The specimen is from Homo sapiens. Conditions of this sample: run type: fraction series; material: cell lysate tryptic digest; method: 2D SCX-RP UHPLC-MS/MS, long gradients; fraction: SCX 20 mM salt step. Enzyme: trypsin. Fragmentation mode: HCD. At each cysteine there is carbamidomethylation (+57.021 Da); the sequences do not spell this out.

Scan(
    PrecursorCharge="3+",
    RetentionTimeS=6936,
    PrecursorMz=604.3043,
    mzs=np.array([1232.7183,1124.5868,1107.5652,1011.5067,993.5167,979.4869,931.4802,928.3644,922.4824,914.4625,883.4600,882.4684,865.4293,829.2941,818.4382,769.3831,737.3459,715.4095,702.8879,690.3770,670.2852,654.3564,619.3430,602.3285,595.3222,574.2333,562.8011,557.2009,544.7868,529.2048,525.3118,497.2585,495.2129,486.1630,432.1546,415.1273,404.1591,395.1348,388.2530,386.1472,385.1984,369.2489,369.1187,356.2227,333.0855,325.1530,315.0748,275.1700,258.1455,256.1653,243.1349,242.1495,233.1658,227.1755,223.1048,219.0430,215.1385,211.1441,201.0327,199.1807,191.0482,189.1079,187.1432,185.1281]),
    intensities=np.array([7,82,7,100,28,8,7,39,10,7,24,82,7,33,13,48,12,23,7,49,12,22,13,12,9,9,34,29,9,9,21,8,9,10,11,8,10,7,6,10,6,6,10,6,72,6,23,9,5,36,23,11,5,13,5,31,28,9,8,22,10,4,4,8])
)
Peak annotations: 275.1700 y2; 388.2530 y3; 525.3118 y4; 654.3564 y5; 769.3831 y6; 385.1984 y6++; 882.4684 y7; 1011.5067 y8; 1124.5868 y9; 562.8011 y9++; 619.3430 y10++; 690.3770 y12++; 333.0855 b3; 432.1546 b4; 574.2333 b6; 258.1455 y2-NH3; 865.4293 y7-NH3; 993.5167 y8-H2O; 497.2585 y8-H2O++; 1107.5652 y9-NH3; 315.0748 b3-H2O; 415.1273 b4-NH3; 486.1630 b5-NH3; 557.2009 b6-NH3; 670.2852 b7-NH3; 404.1591 a4; 185.1281 internal-AI; 199.1807 internal-IL-CO; 215.1385 internal-LE-CO; 227.1755 internal-IL; 242.1495 internal-LQ; 243.1349 internal-LE; 256.1653 internal-AAI; 369.2489 internal-AAIL
Peptide call: CGN[Deamidated]VAAILELDEHLQK
Chance of being right: 0.99
Modified residues: deamidation on N3 | Theoretical neutral mass: 1809.8931 Da | Order not fixed by the main ion series: C1-N3, Q15-K16